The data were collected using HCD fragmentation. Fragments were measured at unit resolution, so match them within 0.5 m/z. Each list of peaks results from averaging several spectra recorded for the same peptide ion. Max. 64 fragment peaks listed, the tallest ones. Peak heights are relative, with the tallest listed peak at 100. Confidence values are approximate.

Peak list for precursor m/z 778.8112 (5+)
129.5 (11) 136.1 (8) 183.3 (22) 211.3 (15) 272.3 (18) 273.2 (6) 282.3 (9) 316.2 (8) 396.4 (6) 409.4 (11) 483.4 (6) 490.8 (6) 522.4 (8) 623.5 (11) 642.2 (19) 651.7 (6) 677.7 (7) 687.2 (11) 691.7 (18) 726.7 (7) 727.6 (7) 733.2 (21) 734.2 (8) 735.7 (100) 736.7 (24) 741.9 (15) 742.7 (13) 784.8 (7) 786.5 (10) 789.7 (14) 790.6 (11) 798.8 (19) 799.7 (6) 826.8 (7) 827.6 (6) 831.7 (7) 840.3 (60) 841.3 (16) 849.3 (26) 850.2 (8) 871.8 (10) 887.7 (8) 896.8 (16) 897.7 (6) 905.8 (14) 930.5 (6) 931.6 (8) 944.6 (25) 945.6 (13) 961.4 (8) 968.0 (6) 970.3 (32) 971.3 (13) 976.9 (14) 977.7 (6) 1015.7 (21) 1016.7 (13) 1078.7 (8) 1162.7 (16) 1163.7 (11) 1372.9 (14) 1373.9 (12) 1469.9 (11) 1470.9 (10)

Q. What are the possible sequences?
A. {"KVTVQNLC[Carbamidomethyl]SHDVTLTLEPLANSPPLFAGTYTLHPR": "high, 99%"}

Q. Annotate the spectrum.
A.
y2+ 272.3
y3+ 409.4
y4+ 522.4
y5+ 623.5
y6+ 786.5
y7+ 887.7
y8+ 944.6
y9+ 1015.7
y10+ 1162.7
y12+ 1372.9
y12++ 687.2
y13+ 1469.9
y13++ 735.7
y16++ 871.8
y18++ 976.9
y18+++ 651.7
b11++ 642.2
b12++ 691.7
b13++ 741.9
b14++ 798.8
b15++ 849.3
b16++ 905.8
b17++ 970.3
b23+++ 840.3
b2-NH3+ 211.3
Imm-Y 136.1
y8+ 13C 945.6
y9+ 13C 1016.7
y10+ 13C 1163.7
y12+ 13C 1373.9
y13+ 13C 1470.9

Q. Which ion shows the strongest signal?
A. That's y13++ at m/z 735.7, in other words the last 13 residues (PPLFAGTYTLHPR), charge 2+.

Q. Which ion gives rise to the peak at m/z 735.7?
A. m/z 735.7: y13++, the last 13 residues (PPLFAGTYTLHPR), charge 2+.

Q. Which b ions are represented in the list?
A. b11, b12, b13, b14, b15, b16, b17 and b23.